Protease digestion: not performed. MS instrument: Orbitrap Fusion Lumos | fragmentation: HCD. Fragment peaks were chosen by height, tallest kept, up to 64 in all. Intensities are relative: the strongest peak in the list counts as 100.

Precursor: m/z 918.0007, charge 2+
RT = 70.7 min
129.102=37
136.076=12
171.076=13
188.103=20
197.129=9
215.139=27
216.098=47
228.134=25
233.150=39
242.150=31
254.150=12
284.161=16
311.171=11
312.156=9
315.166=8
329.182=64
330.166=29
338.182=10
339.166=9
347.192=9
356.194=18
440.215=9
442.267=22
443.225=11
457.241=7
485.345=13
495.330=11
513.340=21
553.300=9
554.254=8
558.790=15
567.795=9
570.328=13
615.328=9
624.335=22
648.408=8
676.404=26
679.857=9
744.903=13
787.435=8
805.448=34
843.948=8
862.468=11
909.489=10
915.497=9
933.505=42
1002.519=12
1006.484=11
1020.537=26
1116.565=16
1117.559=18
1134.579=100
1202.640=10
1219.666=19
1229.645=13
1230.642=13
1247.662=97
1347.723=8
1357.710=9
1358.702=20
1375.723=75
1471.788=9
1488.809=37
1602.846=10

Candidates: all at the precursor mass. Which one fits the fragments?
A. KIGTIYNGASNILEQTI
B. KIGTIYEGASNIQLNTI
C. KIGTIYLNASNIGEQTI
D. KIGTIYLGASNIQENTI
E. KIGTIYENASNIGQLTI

B = KIGTIYEGASNIQLNTI. How many b and y ions match? 4 for A, 16 for B, 4 for C, 7 for D and 5 for E.

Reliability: secure, 99%
Peak annotations: immonium Y (136.076), internal NT-28 (188.103), y2-18 (215.139), internal NT (216.098), internal NI (228.134), y2 (233.150), internal IQ (242.150), internal SNI (315.166), y3-18 (329.182), y3-17 (330.166), y3 (347.192), internal NIQ (356.194), y4-18 (442.267), internal SNIQ (443.225), internal QLNT (457.241), a5 (485.345), b5-18 (495.330), b5 (513.340), b11-18^2+ (558.790), b11^2+ (567.795), y5-18 (570.328), b12-18^2+ (615.328), b12^2+ (624.335), a6 (648.408), b6 (676.404), b13-17^2+ (679.857), b14^2+ (744.903), b7-18 (787.435), b7 (805.448), b8 (862.468), precursor-17^2+ (909.489), b9-18 (915.497), b9 (933.505), b10-18 (1002.519), b10 (1020.537), b11-18 (1116.565), b11-17 (1117.559), b11 (1134.579), a12 (1219.666), b12-18 (1229.645), b12-17 (1230.642), b12 (1247.662), a13 (1347.723), b13-18 (1357.710), b13-17 (1358.702), b13 (1375.723), b14-17 (1471.788), b14 (1488.809), b15 (1602.846)